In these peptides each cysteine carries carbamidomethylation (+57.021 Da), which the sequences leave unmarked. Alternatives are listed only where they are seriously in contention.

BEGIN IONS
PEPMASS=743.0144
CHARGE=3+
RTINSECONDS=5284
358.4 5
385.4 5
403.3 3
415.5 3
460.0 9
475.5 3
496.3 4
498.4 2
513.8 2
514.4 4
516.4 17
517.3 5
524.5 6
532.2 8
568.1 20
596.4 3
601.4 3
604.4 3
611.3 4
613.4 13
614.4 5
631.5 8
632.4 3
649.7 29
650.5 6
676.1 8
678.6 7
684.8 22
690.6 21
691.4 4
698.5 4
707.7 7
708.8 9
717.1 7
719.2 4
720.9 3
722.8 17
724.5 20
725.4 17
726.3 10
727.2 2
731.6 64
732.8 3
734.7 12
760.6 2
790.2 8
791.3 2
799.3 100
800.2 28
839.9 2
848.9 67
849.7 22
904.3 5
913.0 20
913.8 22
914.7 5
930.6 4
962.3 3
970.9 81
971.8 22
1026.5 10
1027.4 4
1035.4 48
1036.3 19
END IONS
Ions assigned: 403.3 b4 | 460.0 y8^2+ | 524.5 y9^2+ | 532.2 b5 | 568.1 y10^2+ | 604.4 y5 | 613.4 b6-18 | 614.4 b6-18 isotope | 649.7 y11^2+ | 734.7 y12^2+ | 799.3 y13^2+ | 848.9 y14^2+ | 930.6 b8 | 970.9 y16^2+ | 1035.4 y17^2+
Sequence: GTEDEVEK[Acetyl]YSESVKEAQEK
Certainty: fairly confident, 90%
Elemental formula: C93H147N23O40 | Order taken from the database: G1-T2, S12-K14, E15-K19

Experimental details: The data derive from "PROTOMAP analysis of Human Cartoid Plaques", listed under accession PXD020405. The sample was obtained from Homo sapiens. The sample: material: carotid atherosclerotic plaque tissue; clinical group: carotid atherosclerosis; method: SDS-PAGE in-gel tryptic digest, label-free LC-MS/MS; fraction: gel band 13. The protease used was trypsin. The data were collected using CID fragmentation. Expect fragment mass errors of up to 0.5 m/z.